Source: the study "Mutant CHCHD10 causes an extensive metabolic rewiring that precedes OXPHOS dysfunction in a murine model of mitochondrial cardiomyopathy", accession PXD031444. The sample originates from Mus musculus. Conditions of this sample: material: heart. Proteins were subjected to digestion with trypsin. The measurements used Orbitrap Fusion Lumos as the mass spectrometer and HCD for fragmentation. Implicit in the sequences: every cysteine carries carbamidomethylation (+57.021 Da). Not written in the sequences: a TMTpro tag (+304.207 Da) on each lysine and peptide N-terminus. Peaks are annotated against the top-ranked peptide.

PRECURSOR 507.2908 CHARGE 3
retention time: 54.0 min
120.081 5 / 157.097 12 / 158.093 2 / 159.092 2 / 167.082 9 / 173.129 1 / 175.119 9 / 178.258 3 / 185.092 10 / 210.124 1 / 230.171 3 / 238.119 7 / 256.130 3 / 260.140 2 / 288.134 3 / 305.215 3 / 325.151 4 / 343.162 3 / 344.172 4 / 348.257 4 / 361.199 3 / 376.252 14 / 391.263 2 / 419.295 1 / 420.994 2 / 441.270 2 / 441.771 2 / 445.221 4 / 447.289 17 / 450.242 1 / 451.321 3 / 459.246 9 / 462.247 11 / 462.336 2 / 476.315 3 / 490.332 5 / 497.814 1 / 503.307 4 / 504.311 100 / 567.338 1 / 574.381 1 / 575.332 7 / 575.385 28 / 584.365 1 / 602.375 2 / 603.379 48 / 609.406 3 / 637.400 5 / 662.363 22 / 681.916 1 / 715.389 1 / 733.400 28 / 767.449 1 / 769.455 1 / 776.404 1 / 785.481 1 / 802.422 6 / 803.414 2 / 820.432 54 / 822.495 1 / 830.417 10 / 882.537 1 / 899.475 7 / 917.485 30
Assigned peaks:
m/z 175.119: y1 +R
m/z 361.199: y2 +W
m/z 462.247: y3 +T
m/z 575.332: y4 +I
m/z 662.363: y5 +S
m/z 733.400: y6 +A
m/z 820.432: y7 +S
m/z 917.485: y8 +P
m/z 459.246: y8++
m/z 376.252: b1 +A
m/z 447.289: b2 +A
m/z 504.311: b3 +G
m/z 603.379: b4 +V
m/z 158.093: y1-NH3
m/z 344.172: y2-NH3
m/z 445.221: y3-NH3
m/z 715.389: y6-H2O
m/z 802.422: y7-H2O
m/z 899.475: y8-H2O
m/z 450.242: y8-H2O++
m/z 769.455: b6-H2O
m/z 348.257: a1
m/z 419.295: a2
m/z 476.315: a3
m/z 575.385: a4
m/z 157.097: internal GV
m/z 167.082: internal PS-H2O
m/z 185.092: internal PS
m/z 238.119: internal PSA-H2O
m/z 256.130: internal PSA
m/z 260.140: internal TW-CO
m/z 288.134: internal TW
m/z 343.162: internal PSAS
m/z 159.092: W immonium
m/z 305.215: tag ion
Possible peptides:
1. AAGVPSASITWR (confidence 99%)
Monoisotopic mass: 1518.8479 Da
Precursor mass error: +1.7 ppm
Cleavages seen: 11 of 11
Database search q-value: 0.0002
Neutral mass: 1518.851 Da